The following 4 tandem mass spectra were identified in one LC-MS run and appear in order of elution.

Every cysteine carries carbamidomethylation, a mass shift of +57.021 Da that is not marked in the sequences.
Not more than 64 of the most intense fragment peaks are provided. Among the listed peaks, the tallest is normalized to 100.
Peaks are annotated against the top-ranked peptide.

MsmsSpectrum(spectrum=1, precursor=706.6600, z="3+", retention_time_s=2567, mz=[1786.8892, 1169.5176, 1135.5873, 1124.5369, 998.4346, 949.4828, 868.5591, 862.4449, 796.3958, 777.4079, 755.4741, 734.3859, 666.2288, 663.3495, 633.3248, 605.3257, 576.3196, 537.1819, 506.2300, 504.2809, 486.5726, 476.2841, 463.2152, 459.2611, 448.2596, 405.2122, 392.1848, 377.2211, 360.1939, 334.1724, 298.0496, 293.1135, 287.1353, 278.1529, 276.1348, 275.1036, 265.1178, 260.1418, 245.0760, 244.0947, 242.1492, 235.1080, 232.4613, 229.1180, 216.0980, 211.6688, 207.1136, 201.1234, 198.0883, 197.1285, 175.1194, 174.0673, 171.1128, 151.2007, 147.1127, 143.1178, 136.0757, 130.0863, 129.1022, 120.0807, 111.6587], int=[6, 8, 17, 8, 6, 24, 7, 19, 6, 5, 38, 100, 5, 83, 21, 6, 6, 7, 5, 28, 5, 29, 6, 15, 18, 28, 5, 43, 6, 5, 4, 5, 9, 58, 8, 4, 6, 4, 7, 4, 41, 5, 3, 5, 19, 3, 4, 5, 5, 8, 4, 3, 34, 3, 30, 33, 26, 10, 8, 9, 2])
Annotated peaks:
147.1127 y1+
278.1529 y2+
377.2211 y3+
448.2596 y4+
576.3196 y5+
663.3495 y6+
734.3859 y7+
862.4449 y8+
949.4828 y9+
171.1128 b2+
242.1492 b3+
405.2122 b4+
504.2809 b5+
633.3248 b6+
796.3958 b7+
129.1022 y1-H2O+
130.0863 y1-NH3+
260.1418 y2-H2O+
360.1939 y3-NH3+
143.1178 a2+
476.2841 a5+
605.3257 a6+
198.0883 int(SQ-H2O)
201.1234 int(VE-CO)
207.1136 int(AY-CO)
216.0980 int(SQ)
229.1180 int(VE)
235.1080 int(AY)
245.0760 int(EN[Deamidated])
265.1178 int(EY-CO)
275.1036 int(EY-H2O)
287.1353 int(SQA)
293.1135 int(EY)
392.1848 int(YVE)
463.2152 int(AYVE)
537.1819 int(EYEN[Deamidated])
136.0757 imm. Y
Peptide call: GLAYVEYEN[Deamidated]ESQASQAVMK
Probability: 99%
Calculated monoisotopic mass: 2116.9623 Da
Share of listed intensity explained: 80%
Precursor neutral mass: 2116.958 Da

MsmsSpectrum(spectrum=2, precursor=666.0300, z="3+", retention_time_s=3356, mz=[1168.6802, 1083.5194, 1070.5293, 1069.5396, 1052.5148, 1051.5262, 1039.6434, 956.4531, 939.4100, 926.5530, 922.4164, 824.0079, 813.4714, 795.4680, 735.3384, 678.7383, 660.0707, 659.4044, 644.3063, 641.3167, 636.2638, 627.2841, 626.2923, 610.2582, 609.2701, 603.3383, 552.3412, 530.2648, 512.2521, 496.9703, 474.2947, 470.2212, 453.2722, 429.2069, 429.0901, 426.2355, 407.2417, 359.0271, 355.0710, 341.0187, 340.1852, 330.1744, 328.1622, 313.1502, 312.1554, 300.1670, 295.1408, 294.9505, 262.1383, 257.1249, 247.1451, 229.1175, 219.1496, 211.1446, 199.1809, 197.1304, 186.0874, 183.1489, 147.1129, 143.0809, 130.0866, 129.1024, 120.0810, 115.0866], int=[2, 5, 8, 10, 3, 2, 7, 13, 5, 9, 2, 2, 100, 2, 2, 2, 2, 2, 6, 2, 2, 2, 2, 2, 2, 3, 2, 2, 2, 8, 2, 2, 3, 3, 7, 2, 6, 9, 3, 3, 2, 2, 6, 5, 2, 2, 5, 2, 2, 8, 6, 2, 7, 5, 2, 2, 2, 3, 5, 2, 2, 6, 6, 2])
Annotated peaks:
147.1129 y1+
262.1383 y2+
474.2947 y4+
603.3383 y5+
813.4714 y7+
407.2417 y7++
926.5530 y8+
1039.6434 y9+
143.0809 b2+
257.1249 b3+
328.1622 b4+
429.2069 b5+
530.2648 b6+
644.3063 b7+
956.4531 b10+
1069.5396 b11+
129.1024 y1-H2O+
130.0866 y1-NH3+
795.4680 y7-H2O+
512.2521 b6-H2O+
626.2923 b7-H2O+
627.2841 b7-NH3+
939.4100 b10-NH3+
1051.5262 b11-H2O+
1052.5148 b11-NH3+
115.0866 a2+
300.1670 a4+
183.1489 int(LP-CO)
186.0874 int(AN)
211.1446 int(LP)
295.1408 int(TNP-H2O)
313.1502 int(TNP)
340.1852 int(PLE)
426.2355 int(PSQL)
453.2722 int(LPLE)
552.3412 int(PLELV)
Peptide call: AANATTNPSQLLPLELVDK as its M+1 isotope
Probability: 90%
Calculated monoisotopic mass: 1994.0684 Da
Share of listed intensity explained: 72%
Precursor neutral mass: 1995.068 Da (M+1 peak)

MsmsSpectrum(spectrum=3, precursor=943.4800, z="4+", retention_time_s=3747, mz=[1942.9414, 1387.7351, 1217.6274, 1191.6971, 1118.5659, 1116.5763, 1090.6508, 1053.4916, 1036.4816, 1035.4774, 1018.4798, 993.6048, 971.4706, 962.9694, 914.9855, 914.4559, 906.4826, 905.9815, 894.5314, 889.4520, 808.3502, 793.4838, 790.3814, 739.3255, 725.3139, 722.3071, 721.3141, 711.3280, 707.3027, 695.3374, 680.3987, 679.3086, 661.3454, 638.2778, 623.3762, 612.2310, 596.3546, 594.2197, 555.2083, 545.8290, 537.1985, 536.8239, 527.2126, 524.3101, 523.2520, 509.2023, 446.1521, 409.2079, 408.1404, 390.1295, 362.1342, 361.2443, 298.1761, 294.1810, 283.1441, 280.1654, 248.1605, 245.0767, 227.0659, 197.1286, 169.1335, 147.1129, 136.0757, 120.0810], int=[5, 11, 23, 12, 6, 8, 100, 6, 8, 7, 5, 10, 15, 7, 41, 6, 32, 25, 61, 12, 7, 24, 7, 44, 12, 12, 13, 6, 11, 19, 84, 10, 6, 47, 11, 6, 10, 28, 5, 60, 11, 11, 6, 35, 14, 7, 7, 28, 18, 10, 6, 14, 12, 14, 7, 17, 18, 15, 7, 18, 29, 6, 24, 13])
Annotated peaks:
147.1129 y1+
248.1605 y2+
361.2443 y3+
524.3101 y4+
623.3762 y5+
680.3987 y6+
793.4838 y7+
894.5314 y8+
993.6048 y9+
1090.6508 y10+
545.8290 y10++
1191.6971 y11+
596.3546 y11++
914.9855 y17++
906.4826 y25+++
245.0767 b2+
408.1404 b3+
555.2083 b4+
612.2310 b5+
725.3139 b6+
1053.4916 b9+
914.4559 b16++
971.4706 b17++
536.8239 y10-H2O++
905.9815 y17-H2O++
227.0659 b2-H2O+
390.1295 b3-H2O+
537.1985 b4-H2O+
594.2197 b5-H2O+
707.3027 b6-H2O+
808.3502 b7-H2O+
1035.4774 b9-H2O+
527.2126 a4+
169.1335 int(PV-CO)
197.1286 int(PV)
280.1654 int(TPV-H2O)
294.1810 int(PPV)
298.1761 int(TPV)
409.2079 int(PPVD)
446.1521 int(DNDT)
523.2520 int(PPVDN)
638.2778 int(PPVDND)
120.0810 imm. F
136.0757 imm. Y
1036.4816 b9-H2O+ 13C
Peptide call: EDYFGITNLVEHPAQLNPPVDNDTPVTLGVYLTK as its M+1 isotope
Probability: 90%
Calculated monoisotopic mass: 3768.8887 Da
Share of listed intensity explained: 82%
Precursor neutral mass: 3769.891 Da (M+1 peak)

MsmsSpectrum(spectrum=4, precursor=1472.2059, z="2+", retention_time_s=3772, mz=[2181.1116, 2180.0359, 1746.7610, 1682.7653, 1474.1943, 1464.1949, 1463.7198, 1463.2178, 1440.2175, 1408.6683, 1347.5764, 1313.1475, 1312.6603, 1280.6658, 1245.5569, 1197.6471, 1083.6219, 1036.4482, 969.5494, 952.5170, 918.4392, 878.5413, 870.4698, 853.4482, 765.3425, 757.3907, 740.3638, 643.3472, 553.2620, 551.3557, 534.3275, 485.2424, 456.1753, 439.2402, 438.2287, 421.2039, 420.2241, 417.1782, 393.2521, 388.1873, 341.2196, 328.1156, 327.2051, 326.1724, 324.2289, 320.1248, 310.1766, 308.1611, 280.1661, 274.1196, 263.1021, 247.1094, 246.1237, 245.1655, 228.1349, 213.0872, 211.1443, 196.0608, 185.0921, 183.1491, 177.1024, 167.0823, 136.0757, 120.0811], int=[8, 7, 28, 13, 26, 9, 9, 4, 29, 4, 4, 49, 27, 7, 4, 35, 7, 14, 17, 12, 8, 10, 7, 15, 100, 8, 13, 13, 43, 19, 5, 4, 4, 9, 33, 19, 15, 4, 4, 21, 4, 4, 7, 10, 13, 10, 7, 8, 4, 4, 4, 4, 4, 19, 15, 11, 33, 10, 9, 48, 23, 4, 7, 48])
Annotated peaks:
310.1766 y2+
438.2287 y3+
553.2620 y4+
765.3425 y6+
1746.7610 y14+
1312.6603 y22++
320.1248 b3+
417.1782 b4+
643.3472 b6+
757.3907 b7+
870.4698 b8+
969.5494 b9+
1197.6471 b11+
420.2241 y3-H2O+
421.2039 y3-NH3+
1682.7653 y14-CH4SO+
740.3638 b7-NH3+
853.4482 b8-NH3+
952.5170 b9-NH3+
177.1024 a2+
1440.2175 precursor-CH4SO++
1463.2178 precursor-H2O++
183.1491 int(PL-CO)
185.0921 int(DP-CO)
211.1443 int(PL)
213.0872 int(DP)
228.1349 int(LN)
263.1021 int(FD)
324.2289 int(PLL)
326.1724 int(DPL)
327.2051 int(NLV)
328.1156 int(DPD)
341.2196 int(LLN)
456.1753 int(PDDQ)
551.3557 int(PLLNL)
120.0811 imm. F
136.0757 imm. Y
1463.7198 precursor-H2O++ 13C
Peptide call: GFDPLLNLVLDGTIEYM[Oxidation]RDPDDQYK
Probability: 90%
Calculated monoisotopic mass: 2942.4008 Da
Share of listed intensity explained: 74%
Precursor neutral mass: 2942.397 Da

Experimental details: Origin (species): Homo sapiens. Cleavage enzyme: trypsin. Fragmentation technique: HCD.